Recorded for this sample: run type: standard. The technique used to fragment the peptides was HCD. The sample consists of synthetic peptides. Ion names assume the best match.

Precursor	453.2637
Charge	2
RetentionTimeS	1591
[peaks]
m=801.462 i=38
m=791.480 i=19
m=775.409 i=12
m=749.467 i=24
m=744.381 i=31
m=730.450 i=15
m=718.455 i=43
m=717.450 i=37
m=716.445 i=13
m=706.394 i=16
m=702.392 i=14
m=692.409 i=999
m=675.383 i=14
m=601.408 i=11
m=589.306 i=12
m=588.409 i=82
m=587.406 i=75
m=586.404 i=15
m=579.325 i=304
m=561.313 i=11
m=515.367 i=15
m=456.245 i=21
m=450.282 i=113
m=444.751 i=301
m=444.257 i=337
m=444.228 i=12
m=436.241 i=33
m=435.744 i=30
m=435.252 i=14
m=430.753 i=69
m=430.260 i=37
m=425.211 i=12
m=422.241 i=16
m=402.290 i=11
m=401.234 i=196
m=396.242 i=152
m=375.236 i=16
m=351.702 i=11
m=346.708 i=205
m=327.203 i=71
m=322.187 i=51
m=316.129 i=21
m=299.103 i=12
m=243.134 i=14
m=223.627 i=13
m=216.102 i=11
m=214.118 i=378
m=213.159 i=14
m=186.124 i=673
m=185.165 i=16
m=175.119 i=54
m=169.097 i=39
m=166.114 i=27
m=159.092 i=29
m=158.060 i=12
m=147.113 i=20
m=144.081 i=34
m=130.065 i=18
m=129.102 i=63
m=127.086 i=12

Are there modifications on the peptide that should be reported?
The answer is no.

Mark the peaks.
ion	m/z
y1	175.119
int. VL-CO	185.165
a2	186.124
int. VL	213.159
b2	214.118
int. LE	243.134
y2	322.187
b3	327.203
y5^2	346.708
y6^2	396.242
parent-H2O^2	444.257
parent-NH3^2	444.751
y3	450.282
b4	456.245
y4-H2O	561.313
y4	579.325
y5-NH3	675.383
y5	692.409
y6	791.480

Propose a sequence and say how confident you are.
#1 NVLEKFR (99%)

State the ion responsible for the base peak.
The peak at m/z 692.409 is y5: the last 5 residues (LEKFR), charge 1+.

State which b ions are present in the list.
b2, b3 and b4.

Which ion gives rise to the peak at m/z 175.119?
m/z 175.119 is y1: the last residue (R), charge 1+.